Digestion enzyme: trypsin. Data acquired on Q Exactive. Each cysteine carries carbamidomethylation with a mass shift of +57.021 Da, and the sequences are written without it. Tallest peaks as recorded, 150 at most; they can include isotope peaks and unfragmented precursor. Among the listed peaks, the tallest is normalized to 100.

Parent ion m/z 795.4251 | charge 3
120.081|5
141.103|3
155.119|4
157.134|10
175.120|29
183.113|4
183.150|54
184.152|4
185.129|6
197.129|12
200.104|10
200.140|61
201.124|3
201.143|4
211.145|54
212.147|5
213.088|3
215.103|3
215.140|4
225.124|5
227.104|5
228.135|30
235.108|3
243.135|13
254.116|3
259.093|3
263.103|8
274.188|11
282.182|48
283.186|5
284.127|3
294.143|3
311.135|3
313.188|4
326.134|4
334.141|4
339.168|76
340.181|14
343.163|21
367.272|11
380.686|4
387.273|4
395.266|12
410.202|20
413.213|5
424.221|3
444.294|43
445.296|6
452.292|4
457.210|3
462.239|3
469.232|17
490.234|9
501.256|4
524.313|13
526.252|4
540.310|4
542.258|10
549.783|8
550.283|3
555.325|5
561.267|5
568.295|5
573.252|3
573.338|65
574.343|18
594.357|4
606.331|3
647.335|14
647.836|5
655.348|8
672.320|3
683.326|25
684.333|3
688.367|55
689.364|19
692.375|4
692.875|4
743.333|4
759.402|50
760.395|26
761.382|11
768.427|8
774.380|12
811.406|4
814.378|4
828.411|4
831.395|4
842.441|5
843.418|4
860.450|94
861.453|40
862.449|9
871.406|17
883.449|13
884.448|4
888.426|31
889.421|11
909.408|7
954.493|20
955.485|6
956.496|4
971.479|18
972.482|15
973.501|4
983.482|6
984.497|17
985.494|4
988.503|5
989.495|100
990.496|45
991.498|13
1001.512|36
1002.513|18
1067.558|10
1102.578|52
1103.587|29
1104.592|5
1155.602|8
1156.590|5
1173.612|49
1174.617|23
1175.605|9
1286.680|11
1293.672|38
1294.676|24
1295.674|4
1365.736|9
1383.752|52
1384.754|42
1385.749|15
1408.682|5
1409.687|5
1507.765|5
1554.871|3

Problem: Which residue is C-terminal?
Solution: Arginine (R)

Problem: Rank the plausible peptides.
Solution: NIDFAQAAGLPLAIETADEGLVR
Match probability: 99%

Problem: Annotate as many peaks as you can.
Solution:
120.081  imm F
157.134  internal LA-CO
175.120  y(1)
183.150  internal LP-CO
184.152  internal LP-CO isotope
185.129  internal LA
200.104  internal AQ
200.140  a(2)
201.143  a(2) isotope
211.145  internal LP
212.147  internal LP isotope
215.140  internal IE-CO
225.124  internal IE-H2O
228.135  b(2)
235.108  internal DF-CO
243.135  internal IE
263.103  internal DF
274.188  y(2)
282.182  internal PLA
283.186  internal PLA isotope
313.188  internal AAGL
326.134  b(3)-NH3
334.141  internal DFA
343.163  b(3)
387.273  y(3)
395.266  internal LPLA
444.294  y(4)
445.296  y(4) isotope
462.239  a(4)
490.234  b(4)
524.313  internal PLAIE
555.325  y(5)-H2O
561.267  b(5)
573.338  y(5)
574.343  y(5) isotope
688.367  y(6)
689.364  y(6) isotope
692.375  y(13)^2+
692.875  y(13)^2+ isotope
743.333  b(7)-NH3
759.402  y(7)
768.427  y(15)-H2O^2+
814.378  b(8)-NH3
831.395  b(8)
842.441  y(8)-H2O
843.418  y(8)-NH3
860.450  y(8)
861.453  y(8) isotope
862.449  y(8) 2nd isotope
871.406  b(9)-NH3
888.426  b(9)
971.479  y(9)-H2O
972.482  y(9)-H2O isotope
989.495  y(9)
990.496  y(9) isotope
991.498  y(9) 2nd isotope
1001.512  b(10)
1002.513  b(10) isotope
1102.578  y(10)
1103.587  y(10) isotope
1104.592  y(10) 2nd isotope
1155.602  y(11)-H2O
1156.590  y(11)-NH3
1173.612  y(11)
1174.617  y(11) isotope
1365.736  y(13)-H2O
1383.752  y(13)
1384.754  y(13) isotope
1385.749  y(13) 2nd isotope
1507.765  b(15)-NH3

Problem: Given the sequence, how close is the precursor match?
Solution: Calculation gives m/z 795.4201, hence an error of +6.3 ppm.

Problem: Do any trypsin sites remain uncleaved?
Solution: None present.